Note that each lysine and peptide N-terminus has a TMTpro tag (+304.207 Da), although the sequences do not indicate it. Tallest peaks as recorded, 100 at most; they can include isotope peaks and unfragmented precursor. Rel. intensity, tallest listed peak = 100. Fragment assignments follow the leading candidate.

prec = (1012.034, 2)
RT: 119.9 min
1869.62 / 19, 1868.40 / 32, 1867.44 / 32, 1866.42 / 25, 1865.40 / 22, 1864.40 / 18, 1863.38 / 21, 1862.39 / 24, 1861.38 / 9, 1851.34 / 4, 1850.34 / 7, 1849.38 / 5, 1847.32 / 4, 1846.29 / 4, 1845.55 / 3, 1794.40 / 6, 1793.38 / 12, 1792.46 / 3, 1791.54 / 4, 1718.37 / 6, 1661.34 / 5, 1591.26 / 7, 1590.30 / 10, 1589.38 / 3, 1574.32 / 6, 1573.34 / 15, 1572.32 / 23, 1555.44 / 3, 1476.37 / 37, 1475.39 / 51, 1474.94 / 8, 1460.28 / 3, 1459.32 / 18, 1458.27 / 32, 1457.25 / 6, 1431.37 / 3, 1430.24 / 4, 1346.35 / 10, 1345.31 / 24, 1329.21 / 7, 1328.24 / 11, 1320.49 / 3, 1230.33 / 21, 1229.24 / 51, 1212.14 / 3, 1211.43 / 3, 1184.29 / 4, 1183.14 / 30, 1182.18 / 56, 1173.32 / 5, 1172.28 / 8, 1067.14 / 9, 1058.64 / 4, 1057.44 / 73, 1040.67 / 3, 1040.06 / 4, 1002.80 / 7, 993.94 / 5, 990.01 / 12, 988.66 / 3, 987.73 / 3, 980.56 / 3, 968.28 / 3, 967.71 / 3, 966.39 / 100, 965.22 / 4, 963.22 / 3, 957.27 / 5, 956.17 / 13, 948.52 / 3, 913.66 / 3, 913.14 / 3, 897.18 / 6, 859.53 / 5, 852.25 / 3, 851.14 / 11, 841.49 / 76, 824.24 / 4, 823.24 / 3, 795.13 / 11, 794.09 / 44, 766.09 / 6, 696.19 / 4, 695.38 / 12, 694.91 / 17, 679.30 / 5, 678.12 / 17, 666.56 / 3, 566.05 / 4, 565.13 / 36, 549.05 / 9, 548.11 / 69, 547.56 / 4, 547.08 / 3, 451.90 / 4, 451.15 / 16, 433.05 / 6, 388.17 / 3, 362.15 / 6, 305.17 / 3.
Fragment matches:
451.15 y1+
547.08 y2-H2O+
548.11 b3+
549.05 b3+ iso1
565.13 y2+
566.05 y2+ iso1
678.12 y3+
679.30 y3+ iso1
694.91 b4+
766.09 a5+
794.09 b5+
795.13 b5+ iso1
824.24 y4-NH3+
841.49 y4+
851.14 b6+
852.25 b6+ iso1
956.17 y5+
957.27 y5+ iso1
966.39 b7+
1002.80 precursor-H2O++
1057.44 y6+
1067.14 b8+
1172.28 y7+
1173.32 y7+ iso1
1182.18 b9+
1183.14 b9+ iso1
1211.43 y8-H2O+
1229.24 y8+
1230.33 y8+ iso1
1328.24 y9+
1329.21 y9+ iso1
1345.31 b10+
1346.35 b10+ iso1
1458.27 b11+
1459.32 b11+ iso1
1475.39 y10+
1476.37 y10+ iso1
1555.44 b12-NH3+
1572.32 b12+
1573.34 b12+ iso1
1590.30 y11+
1591.26 y11+ iso1
Ranking:
- GADFVGDTDYINK (0.99)
Theoretical neutral mass: 2022.0555 Da
Explained intensity: 69%
Backbone bonds with an ion: 11 of 12
Measured neutral mass: 2022.053 Da
Specificity: one end was not made by the enzyme
Residues whose order the peaks leave open: G1-A2

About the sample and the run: Biological source: Bacillus phage SPO1. Experimental condition: material: phage-infected cell lysate; extract: soluble protein after heat treatment (PISA); multiplexed conditions: buffer control, 3′3′-cGAMP 200 µM, 3′3′-cGG 200 µM; heat gradient 48–58 °C. Protease: trypsin. Spectra were acquired by CID fragmentation; the instrument was Orbitrap Eclipse. Fragment m/z values are accurate only to about 0.5.